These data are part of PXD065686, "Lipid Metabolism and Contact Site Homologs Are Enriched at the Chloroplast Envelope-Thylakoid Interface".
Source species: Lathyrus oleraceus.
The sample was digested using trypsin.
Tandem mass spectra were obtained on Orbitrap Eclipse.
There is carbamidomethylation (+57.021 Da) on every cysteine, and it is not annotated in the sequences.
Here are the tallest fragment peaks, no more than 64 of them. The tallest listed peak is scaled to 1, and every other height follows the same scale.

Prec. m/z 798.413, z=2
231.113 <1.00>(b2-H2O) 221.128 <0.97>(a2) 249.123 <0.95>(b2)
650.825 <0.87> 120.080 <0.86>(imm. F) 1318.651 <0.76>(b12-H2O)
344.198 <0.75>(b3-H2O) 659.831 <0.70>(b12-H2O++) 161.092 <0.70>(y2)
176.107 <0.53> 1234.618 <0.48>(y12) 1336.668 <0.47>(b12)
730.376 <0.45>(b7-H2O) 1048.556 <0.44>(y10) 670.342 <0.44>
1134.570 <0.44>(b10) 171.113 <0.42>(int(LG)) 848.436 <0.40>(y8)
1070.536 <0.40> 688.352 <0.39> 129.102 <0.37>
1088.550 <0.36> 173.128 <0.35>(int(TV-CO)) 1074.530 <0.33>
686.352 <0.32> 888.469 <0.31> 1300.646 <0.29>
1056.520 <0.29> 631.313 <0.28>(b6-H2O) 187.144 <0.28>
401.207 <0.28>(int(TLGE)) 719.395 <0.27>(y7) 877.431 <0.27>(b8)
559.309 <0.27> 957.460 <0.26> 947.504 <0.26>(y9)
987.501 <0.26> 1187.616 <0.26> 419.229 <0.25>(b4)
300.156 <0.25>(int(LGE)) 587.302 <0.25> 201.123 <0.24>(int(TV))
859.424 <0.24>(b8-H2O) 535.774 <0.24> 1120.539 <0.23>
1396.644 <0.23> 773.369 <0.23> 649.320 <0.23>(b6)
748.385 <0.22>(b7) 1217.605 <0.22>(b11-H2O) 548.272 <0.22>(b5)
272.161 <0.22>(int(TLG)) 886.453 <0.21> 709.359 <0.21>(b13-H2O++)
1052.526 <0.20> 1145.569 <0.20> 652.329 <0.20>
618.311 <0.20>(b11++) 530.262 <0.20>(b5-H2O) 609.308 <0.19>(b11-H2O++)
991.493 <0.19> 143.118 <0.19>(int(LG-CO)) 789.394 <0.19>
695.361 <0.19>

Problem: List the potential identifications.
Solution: FTLGETVEKETTVAA
Estimated probability: 0.99

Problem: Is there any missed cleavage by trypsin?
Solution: 1 missed: after K9.

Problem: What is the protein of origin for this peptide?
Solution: Elongation factor Ts, mitochondrial (EFTS, A0A9D4YQ80, Pisum sativum), residues 1030 to 1044.

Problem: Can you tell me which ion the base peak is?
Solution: The peak at m/z 231.113 is assigned to b2-H2O, which represents the first 2 residues (FT), charge 1+ after loss of water.